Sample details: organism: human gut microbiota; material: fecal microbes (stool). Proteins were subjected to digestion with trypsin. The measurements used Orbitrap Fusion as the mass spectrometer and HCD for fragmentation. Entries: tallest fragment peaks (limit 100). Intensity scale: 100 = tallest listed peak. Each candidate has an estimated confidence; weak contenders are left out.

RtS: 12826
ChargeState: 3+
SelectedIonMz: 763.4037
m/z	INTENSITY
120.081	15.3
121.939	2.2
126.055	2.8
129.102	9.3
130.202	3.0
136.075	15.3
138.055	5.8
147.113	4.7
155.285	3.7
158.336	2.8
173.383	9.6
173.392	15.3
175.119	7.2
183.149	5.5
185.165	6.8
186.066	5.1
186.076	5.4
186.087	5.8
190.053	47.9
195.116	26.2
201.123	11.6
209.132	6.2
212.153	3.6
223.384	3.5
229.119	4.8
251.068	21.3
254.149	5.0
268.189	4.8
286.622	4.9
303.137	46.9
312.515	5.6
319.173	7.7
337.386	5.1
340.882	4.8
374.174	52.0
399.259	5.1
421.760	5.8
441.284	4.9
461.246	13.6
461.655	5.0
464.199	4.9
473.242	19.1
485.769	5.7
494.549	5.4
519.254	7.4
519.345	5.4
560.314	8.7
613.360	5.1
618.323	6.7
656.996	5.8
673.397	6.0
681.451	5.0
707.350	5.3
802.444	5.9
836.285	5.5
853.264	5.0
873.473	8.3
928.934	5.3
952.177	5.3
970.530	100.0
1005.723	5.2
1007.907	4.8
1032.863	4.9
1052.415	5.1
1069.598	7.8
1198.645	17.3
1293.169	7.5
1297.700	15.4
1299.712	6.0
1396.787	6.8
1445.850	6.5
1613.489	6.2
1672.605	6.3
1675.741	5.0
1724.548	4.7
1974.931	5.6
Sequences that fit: {"(+42.01)-M(+15.99)LAVFSGQVVEVPAELVAAGSR": "99%"}
Formula: C101H166N26O32S | Error: +0.5 ppm | Backbone bonds with an ion: 16 of 21 | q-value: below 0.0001 | Observed mass: 2287.189 Da | Order not fixed by the main ion series: F5-Q8, G20-S21
Peak identities: 175.12: y1, 319.17: y3, 461.25: y5, 560.31: y6, 673.40: y7, 802.44: y8, 873.47: y9, 970.53: y10, 485.77: y10++, 1069.60: y11, 1198.65: y12, 1297.70: y13, 1396.79: y14, 190.05: b1, 303.14: b2, 374.17: b3, 473.24: b4, 186.09: GQ internal, 201.12: VE-CO internal, 229.12: VE internal, 120.08: imm. F